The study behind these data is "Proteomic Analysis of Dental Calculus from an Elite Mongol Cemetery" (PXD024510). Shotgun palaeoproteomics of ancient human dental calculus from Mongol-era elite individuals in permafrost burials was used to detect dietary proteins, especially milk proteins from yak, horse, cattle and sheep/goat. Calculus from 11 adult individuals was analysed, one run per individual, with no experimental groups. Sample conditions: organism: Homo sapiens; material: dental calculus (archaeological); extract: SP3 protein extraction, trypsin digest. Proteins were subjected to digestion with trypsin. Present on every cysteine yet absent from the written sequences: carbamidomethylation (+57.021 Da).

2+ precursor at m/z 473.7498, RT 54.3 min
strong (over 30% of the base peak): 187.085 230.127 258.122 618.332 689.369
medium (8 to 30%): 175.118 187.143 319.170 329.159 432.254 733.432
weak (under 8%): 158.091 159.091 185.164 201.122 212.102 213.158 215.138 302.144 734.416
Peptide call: AWAWLSGR [0.99]
Formula: C45H63N13O10; Bond coverage: 5 of 7; Precursor neutral mass: 945.485 Da; Stretches of unproven order: A1-W2, S6-G7
Interpreted peaks:
mz,ion
158.091,y1-NH3
159.091,W immonium
175.118,y1
201.122,internal-LS
230.127,a2
258.122,b2
302.144,y3-NH3
319.170,y3
329.159,b3
432.254,y4
618.332,y5
689.369,y6